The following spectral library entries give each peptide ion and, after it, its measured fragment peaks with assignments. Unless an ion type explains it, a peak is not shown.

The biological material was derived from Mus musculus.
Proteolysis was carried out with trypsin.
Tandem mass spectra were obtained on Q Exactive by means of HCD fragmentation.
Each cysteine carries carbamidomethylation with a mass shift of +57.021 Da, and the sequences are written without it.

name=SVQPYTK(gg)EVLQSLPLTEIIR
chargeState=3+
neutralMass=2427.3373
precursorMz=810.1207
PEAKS
175.119|0.08[y1] 187.107|0.21[b2] 201.122|0.03[SL internal] 315.166|0.19[b3] 421.260|0.10[y7++] 631.374|0.04[y5]
744.454|0.03[y6] 841.513|1.00[y7] 954.593|0.08[y8] 1041.634|0.24[y9] 1057.586|0.11[y17++] 1169.690|0.17[y10]
1282.780|0.12[y11]
END
ID confidence: 99%

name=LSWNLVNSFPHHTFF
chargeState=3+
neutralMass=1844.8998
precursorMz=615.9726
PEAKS
159.091|1.00[imm. W] 166.086|0.17[y1] 173.129|0.47[a2] 201.123|0.34[b2] 313.156|0.05[y2] 327.203|0.15[NLV internal]
372.178|0.08[PHH internal] 388.161|0.20[SWN internal] 414.215|0.19[WNL internal] 483.235|0.04[b4-H2O] 501.245|0.21[b4] 533.252|0.06[y4-H2O]
551.260|0.20[y4] 620.294|0.07[PHHTF internal] 688.323|0.07[y5] 767.370|0.15[b13++] 785.363|0.56[y6] 932.442|0.06[y7]
1019.473|0.08[y8] 1115.501|0.06[y9-H2O] 1116.489|0.05[y9-NH3] 1133.513|0.50[y9] 1232.577|0.29[y10] 1345.677|0.06[y11]
END
ID confidence: 99%

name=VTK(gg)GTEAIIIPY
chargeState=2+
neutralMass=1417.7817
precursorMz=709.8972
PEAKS
136.075|0.07[imm. Y] 182.081|0.01[y1] 199.180|0.01[II-CO internal] 201.123|0.03[b2] 211.144|0.01[IP internal] 227.175|0.02[II internal]
279.133|1.00[y2] 392.215|0.04[y3] 401.212|0.02[b7++] 457.755|0.01[b8++] 730.367|0.01[b6] 783.404|0.01[b7-H2O]
801.405|0.06[b7] 896.474|0.04[b8-H2O] 914.493|0.16[b8] 1009.558|0.04[b9-H2O] 1027.581|0.13[b9] 1122.647|0.03[b10-H2O]
1140.661|0.07[b10]
END
ID confidence: 99%

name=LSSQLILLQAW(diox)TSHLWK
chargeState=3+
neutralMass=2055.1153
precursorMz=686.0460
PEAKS
147.112|0.12[y1] 159.091|0.10[imm. W] 173.128|0.52[a2] 183.113|0.16[b2-H2O] 198.089|0.10[SQ-H2O internal] 199.180|0.46[LI-CO internal]
201.124|0.32[b2] 216.097|0.59[SQ internal] 227.175|0.46[LI internal] 242.149|0.19[QL internal] 270.145|0.12[b3-H2O] 285.119|0.09[SSQ-H2O internal]
303.129|0.15[SSQ internal] 311.172|0.12[SQL-H2O internal] 329.181|0.54[SQL internal] 333.191|0.51[y2] 340.260|0.16[LIL internal] 355.233|0.12[QLI internal]
398.201|0.11[b4-H2O] 416.214|0.40[b4] 442.263|0.12[SQLI internal] 446.275|0.14[y3] 501.299|0.10[a5] 529.299|0.33[b5]
583.338|0.15[y4] 586.279|0.40[y9-NH3++] 624.369|0.11[b6-H2O] 642.382|0.15[b6] 651.335|0.34[y10++] 670.358|0.13[y5]
707.867|0.34[y11++] 755.461|0.11[b7] 764.416|0.12[y12++] 764.922|0.16[y12++ iso1] 771.410|0.17[y6] 989.491|0.31[y7]
1060.521|1.00[y8] 1171.555|0.15[y9-NH3] 1188.573|0.72[y9] 1301.672|0.60[y10] 1414.750|0.60[y11]
END
ID confidence: 90%

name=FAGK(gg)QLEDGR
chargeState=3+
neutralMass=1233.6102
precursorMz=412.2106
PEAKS
86.097|0.12[imm. L/I] 101.071|0.03[imm. Q] 102.055|0.02[imm. E] 112.087|0.01[imm. R-NH3] 120.081|1.00[imm. F] 129.066|0.02[AG internal]
158.092|0.02[y1-NH3] 175.119|0.04[y1] 191.118|0.29[a2] 215.113|0.02[y2-NH3] 219.112|0.13[b2] 232.140|0.38[y2]
300.166|0.04[GK(gg) internal] 347.166|0.21[y3] 371.203|0.08[b6-H2O++] 428.224|0.03[GK(gg)Q internal] 458.197|0.06[y4-H2O] 471.735|0.06[y7-NH3++]
476.209|0.25[y4] 480.247|0.05[y7++] 499.259|0.01[AGK(gg)Q internal] 500.245|0.03[y8-NH3++] 508.761|0.02[y8++] 518.272|0.01[b4]
544.276|0.02[y9++] 589.293|0.22[y5] 646.328|0.03[b5] 699.339|0.03[y6-H2O] 700.327|0.10[y6-NH3] 717.352|0.15[y6]
END
ID confidence: 99%